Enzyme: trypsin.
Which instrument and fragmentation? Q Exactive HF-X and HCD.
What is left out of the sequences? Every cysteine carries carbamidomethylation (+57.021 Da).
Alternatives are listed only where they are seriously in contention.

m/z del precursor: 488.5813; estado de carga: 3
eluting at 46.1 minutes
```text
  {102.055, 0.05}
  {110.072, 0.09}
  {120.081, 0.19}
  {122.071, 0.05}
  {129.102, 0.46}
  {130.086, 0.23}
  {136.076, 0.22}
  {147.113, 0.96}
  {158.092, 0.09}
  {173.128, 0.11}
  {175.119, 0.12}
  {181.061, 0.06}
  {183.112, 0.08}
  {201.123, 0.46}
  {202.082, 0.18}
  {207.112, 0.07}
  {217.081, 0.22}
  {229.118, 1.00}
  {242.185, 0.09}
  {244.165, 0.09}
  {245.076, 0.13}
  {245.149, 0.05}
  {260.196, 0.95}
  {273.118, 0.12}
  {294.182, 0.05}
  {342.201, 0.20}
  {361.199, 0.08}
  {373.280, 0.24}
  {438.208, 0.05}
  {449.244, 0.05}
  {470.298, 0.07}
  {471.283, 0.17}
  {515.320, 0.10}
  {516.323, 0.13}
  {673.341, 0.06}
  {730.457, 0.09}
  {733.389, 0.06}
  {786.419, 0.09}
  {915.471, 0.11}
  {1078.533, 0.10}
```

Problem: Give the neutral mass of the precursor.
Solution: 1462.722 Da [(m/z − 1.00728) × 3].

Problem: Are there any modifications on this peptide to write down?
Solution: Modifications to report: none.

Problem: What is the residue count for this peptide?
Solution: Residue count: 12.

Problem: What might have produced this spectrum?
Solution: ISNAYEIQNHFK (very high, 99%)

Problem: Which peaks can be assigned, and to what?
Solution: {"imm(E)": 102.055, "imm(H)": 110.072, "imm(F)": 120.081, "y1-H2O": 129.102, "y1-NH3": 130.086, "imm(Y)": 136.076, "y1": 147.113, "a2": 173.128, "b2-H2O": 183.112, "b2": 201.123, "int(SNA)": 273.118, "y2": 294.182, "y5": 673.341, "y6": 786.419, "y7": 915.471, "y8": 1078.533}

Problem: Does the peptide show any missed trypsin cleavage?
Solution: Missed cleavages: none.

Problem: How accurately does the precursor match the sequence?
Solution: The calculated m/z comes out at 488.5808, for an error of +1.1 ppm.

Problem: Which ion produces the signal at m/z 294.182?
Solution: m/z 294.182 represents y2, namely the last 2 residues (FK), charge 1+.